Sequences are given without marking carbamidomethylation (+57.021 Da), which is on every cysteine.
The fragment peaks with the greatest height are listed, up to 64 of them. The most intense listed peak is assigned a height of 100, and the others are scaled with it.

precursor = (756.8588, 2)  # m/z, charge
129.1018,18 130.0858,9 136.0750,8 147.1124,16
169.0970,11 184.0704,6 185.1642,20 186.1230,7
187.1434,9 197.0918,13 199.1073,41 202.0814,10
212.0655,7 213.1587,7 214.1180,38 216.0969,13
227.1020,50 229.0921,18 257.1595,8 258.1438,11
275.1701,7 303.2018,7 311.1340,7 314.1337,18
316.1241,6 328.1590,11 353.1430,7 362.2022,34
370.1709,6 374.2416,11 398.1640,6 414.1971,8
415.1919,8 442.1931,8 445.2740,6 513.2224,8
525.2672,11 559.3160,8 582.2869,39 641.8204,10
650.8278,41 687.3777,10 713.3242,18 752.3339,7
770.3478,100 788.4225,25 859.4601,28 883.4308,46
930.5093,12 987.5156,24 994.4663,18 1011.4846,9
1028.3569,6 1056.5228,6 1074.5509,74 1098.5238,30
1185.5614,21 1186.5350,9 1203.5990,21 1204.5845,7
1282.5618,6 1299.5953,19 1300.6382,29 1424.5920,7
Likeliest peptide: VNNSSQIGMGYSQK
Certainty: 0.99
Modifications: none
Calculated monoisotopic mass: 1511.7038 Da
Precursor error: -0.5 ppm
Bond coverage: 12 of 13
Species: Mytilus edulis
Order not fixed by the main ion series: V1-N2
Assigned peaks:
  129.1018 y1-H2O
  130.0858 y1-NH3
  136.0750 imm Y
  147.1124 y1
  184.0704 internal NS-H2O
  186.1230 a2
  197.0918 b2-NH3
  202.0814 internal NS
  214.1180 b2
  216.0969 internal SQ
  229.0921 internal NN
  257.1595 y2-H2O
  258.1438 y2-NH3
  275.1701 y2
  311.1340 b3-NH3
  316.1241 internal NNS
  328.1590 b3
  362.2022 y3
  398.1640 b4-NH3
  415.1919 b4
  525.2672 y4
  582.2869 y5
  713.3242 y6
  752.3339 y7-H2O
  770.3478 y7
  883.4308 y8
  994.4663 y9-NH3
  1011.4846 y9
  1098.5238 y10
  1185.5614 y11
  1282.5618 y12-NH3
  1299.5953 y12

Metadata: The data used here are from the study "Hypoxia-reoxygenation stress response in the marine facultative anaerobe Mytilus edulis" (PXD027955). In terms of species, the sample is from Mytilus edulis. Experimental condition: material: digestive gland mitochondria; extract: phosphoprotein enrichment; treatment: normoxic control. Digested with trypsin. The spectra were recorded on Q Exactive.